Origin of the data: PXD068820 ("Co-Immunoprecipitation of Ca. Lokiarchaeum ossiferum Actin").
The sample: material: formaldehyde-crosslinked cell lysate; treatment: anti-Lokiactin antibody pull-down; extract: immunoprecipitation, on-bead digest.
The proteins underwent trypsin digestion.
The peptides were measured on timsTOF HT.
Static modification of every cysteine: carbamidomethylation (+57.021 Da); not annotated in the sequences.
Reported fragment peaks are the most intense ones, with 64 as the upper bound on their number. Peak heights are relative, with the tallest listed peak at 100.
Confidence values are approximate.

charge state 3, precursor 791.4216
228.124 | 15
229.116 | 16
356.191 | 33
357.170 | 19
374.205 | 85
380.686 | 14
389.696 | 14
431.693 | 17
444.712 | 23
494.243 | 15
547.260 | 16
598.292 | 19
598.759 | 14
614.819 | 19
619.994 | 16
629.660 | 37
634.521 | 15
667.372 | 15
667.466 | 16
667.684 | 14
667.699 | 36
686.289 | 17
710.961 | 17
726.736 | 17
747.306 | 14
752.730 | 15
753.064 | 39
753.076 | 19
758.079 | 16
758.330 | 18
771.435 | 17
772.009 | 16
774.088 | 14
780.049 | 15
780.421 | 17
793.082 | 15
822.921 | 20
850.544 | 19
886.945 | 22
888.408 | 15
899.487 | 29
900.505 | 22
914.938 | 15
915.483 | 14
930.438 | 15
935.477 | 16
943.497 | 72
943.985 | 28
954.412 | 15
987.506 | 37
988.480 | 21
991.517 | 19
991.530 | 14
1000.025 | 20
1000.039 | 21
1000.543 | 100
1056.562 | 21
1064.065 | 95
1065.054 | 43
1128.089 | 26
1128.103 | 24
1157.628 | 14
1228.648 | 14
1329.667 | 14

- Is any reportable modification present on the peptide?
  None to report.

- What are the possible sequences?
  1. FLEQQNQVLQTKWELLQQV, very high

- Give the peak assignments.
  m/z 229.116: y2-NH3
m/z 356.191: y3-H2O
m/z 357.170: y3-NH3
m/z 374.205: y3
m/z 886.945: b14^2
m/z 888.408: b7
m/z 915.483: y7
m/z 943.497: b15^2
m/z 987.506: b8
m/z 991.517: b16-NH3^2
m/z 1000.039: b16^2
m/z 1056.562: y17^2
m/z 1064.065: b17^2
m/z 1128.089: b18^2
m/z 1228.648: b10
m/z 1329.667: b11

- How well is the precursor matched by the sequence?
  Calc. m/z 791.4251, error -4.5 ppm.